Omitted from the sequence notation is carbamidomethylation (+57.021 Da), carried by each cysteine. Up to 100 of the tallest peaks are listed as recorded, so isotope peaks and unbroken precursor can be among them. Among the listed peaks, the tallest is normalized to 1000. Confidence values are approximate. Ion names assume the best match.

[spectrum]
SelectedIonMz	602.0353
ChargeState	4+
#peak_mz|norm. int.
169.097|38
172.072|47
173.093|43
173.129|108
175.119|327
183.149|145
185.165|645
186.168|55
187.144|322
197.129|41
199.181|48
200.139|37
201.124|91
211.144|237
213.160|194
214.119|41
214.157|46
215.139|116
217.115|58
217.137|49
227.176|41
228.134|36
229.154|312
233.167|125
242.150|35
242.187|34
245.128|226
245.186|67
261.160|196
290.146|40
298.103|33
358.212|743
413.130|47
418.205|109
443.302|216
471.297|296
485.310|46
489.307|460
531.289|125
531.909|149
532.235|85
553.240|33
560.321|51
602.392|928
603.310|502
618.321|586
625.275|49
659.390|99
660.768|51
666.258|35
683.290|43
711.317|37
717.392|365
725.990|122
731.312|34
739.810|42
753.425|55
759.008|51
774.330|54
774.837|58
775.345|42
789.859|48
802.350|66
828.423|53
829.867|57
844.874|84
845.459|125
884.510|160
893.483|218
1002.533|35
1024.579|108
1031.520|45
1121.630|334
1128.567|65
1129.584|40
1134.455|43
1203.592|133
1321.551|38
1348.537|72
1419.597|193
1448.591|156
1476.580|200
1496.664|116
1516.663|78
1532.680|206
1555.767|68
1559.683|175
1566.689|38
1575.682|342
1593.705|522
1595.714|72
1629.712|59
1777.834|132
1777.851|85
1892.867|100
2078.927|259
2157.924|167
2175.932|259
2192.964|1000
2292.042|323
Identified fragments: nothing assigned
Proposed peptide: no peptide assigned
Neutral mass: 2404.112 Da

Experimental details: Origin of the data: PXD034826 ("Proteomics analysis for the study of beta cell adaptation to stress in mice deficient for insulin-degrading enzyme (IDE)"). The sample is from Mus musculus. Recorded for this sample: strain: NOD; material: pancreatic islets. Peptides were produced with trypsin as the protease. These spectra were measured on timsTOF. The peak lists were processed by MaxQuant, which moves fragments of known charge to their 1+ m/z.